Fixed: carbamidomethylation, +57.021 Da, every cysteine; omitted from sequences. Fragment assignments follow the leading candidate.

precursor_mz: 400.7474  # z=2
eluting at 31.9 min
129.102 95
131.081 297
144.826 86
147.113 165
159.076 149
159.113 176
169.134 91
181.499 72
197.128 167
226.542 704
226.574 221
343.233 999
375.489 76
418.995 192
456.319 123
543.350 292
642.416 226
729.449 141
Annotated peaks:
y1 147.11
y3 343.23
y4 456.32
y5 543.35
y6 642.42
y7 729.45
b2 159.08
y1-H2O 129.10
a2 131.08
int PV-CO 169.13
int PV 197.13
Assignment: ASVSIPVK
Probability: 99%
Also possible: nothing close
Calculated mass: 799.4804 Da
Bonds covered: 6 of 7
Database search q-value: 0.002
From protein: EF-hand domain-containing protein (SAMN02745226_01306, A0A1M7SVZ7)
Location: 19-26
Neutral mass: 799.480 Da

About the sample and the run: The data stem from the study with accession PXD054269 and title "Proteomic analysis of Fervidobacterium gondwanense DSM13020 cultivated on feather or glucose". This sample is of Fervidobacterium gondwanense DSM 13020 origin. Sample details: strain: DSM 13020; genome: CP126501. Peptides were generated by digestion with trypsin. MS/MS acquired on Orbitrap Exploris 480.